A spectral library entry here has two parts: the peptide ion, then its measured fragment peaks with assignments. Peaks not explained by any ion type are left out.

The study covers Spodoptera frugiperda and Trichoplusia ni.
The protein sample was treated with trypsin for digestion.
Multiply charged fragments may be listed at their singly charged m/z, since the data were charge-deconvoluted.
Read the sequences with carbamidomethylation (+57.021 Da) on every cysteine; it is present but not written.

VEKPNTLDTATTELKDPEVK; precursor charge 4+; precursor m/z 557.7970
m/z 129.103 | ab 31 | label y1-H2O
m/z 130.087 | ab 7 | label y1-NH3
m/z 147.113 | ab 13 | label y1
m/z 201.124 | ab 19 | label a2
m/z 212.102 | ab 5 | label internal PN
m/z 217.080 | ab 4 | label internal DT
m/z 227.102 | ab 6 | label internal PE
m/z 229.118 | ab 14 | label b2
m/z 246.181 | ab 31 | label y2
m/z 313.150 | ab 8 | label internal PNT
m/z 441.246 | ab 5 | label internal KPNT
m/z 472.277 | ab 100 | label y4
m/z 541.264 | ab 10 | label internal PNTLD
m/z 569.289 | ab 9 | label y5-H2O
m/z 587.304 | ab 16 | label y5
m/z 651.343 | ab 18 | label b6-H2O
m/z 666.356 | ab 17 | label y12^2
m/z 669.357 | ab 54 | label b6
m/z 710.377 | ab 7 | label y19^3
m/z 714.865 | ab 8 | label y13-H2O^2
m/z 715.397 | ab 23 | label y6
m/z 828.481 | ab 12 | label y7
m/z 830.930 | ab 4 | label y15^2
m/z 897.463 | ab 6 | label b8
m/z 927.469 | ab 7 | label b17^2
m/z 957.523 | ab 11 | label y8
m/z 1058.575 | ab 27 | label y9
m/z 1159.616 | ab 19 | label y10
m/z 1230.653 | ab 25 | label y11
m/z 1400.701 | ab 7 | label b13
m/z 1446.734 | ab 74 | label y13
m/z 1559.815 | ab 17 | label y14
m/z 1756.896 | ab 5 | label b16
m/z 1774.929 | ab 6 | label y16
m/z 1853.950 | ab 5 | label b17
m/z 1854.953 | ab 12 | label y17-NH3
m/z 1871.956 | ab 56 | label y17
m/z 2000.051 | ab 24 | label y18
m/z 2111.094 | ab 15 | label y19-H2O
m/z 2129.102 | ab 7 | label y19
Match confidence: 99%

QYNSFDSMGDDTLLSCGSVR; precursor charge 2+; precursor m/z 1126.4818
m/z 136.075 | ab 3 | label Imm-Y
m/z 175.119 | ab 12 | label y1
m/z 264.134 | ab 18 | label a2
m/z 274.120 | ab 5 | label b2-H2O
m/z 275.102 | ab 9 | label b2-NH3
m/z 292.129 | ab 7 | label b2
m/z 388.166 | ab 5 | label b3-H2O
m/z 389.146 | ab 15 | label b3-NH3
m/z 406.172 | ab 6 | label b3
m/z 418.244 | ab 12 | label y4
m/z 476.177 | ab 10 | label b4-NH3
m/z 578.275 | ab 10 | label y5
m/z 665.306 | ab 58 | label y6
m/z 737.289 | ab 12 | label b6-H2O
m/z 778.390 | ab 33 | label y7
m/z 891.473 | ab 5 | label y8
m/z 992.524 | ab 29 | label y9
m/z 1107.550 | ab 38 | label y10
m/z 1117.987 | ab 16 | label prec-NH3^2
m/z 1222.570 | ab 14 | label y11
m/z 1279.590 | ab 100 | label y12
m/z 1410.638 | ab 23 | label y13
m/z 1497.666 | ab 76 | label y14
m/z 1612.701 | ab 56 | label y15
m/z 1846.803 | ab 13 | label y17
Match confidence: 99%

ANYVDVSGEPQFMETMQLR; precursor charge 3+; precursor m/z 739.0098
m/z 120.081 | ab 13 | label Imm-F
m/z 136.076 | ab 10 | label Imm-Y
m/z 158.093 | ab 3 | label a2
m/z 169.061 | ab 6 | label b2-NH3
m/z 175.119 | ab 8 | label y1
m/z 186.088 | ab 26 | label b2
m/z 187.108 | ab 4 | label internal VS
m/z 198.124 | ab 6 | label internal PQ-CO
m/z 215.103 | ab 4 | label internal VD
m/z 226.119 | ab 30 | label internal PQ
m/z 261.090 | ab 2 | label internal ME
m/z 274.104 | ab 6 | label internal SGE
m/z 278.114 | ab 4 | label internal NY
m/z 288.204 | ab 7 | label y2
m/z 302.135 | ab 2 | label internal DVS
m/z 349.151 | ab 27 | label b3
m/z 373.187 | ab 12 | label internal PQF
m/z 378.166 | ab 8 | label internal YVD
m/z 399.235 | ab 3 | label y3-NH3
m/z 416.263 | ab 10 | label y3
m/z 431.191 | ab 3 | label b4-NH3
m/z 448.225 | ab 6 | label b4
m/z 492.207 | ab 3 | label internal NYVD
m/z 504.230 | ab 3 | label internal PQFM
m/z 546.221 | ab 4 | label b5-NH3
m/z 547.304 | ab 16 | label y4
m/z 563.247 | ab 11 | label b5
m/z 645.287 | ab 7 | label b6-NH3
m/z 648.352 | ab 41 | label y5
m/z 662.314 | ab 7 | label b6
m/z 759.384 | ab 7 | label y6-H2O
m/z 777.394 | ab 67 | label y6
m/z 890.417 | ab 6 | label y7-H2O
m/z 908.433 | ab 79 | label y7
m/z 918.392 | ab 4 | label b9-NH3
m/z 935.413 | ab 10 | label b9
m/z 1037.488 | ab 7 | label y8-H2O
m/z 1055.502 | ab 100 | label y8
m/z 1160.527 | ab 4 | label b11
m/z 1165.552 | ab 6 | label y9-H2O
m/z 1166.537 | ab 14 | label y9-NH3
m/z 1183.561 | ab 15 | label y9
m/z 1263.592 | ab 23 | label y10-NH3
m/z 1280.614 | ab 96 | label y10
m/z 1466.680 | ab 4 | label y12
m/z 1553.723 | ab 3 | label y13
m/z 1554.714 | ab 4 | label y13+i
Match confidence: 99%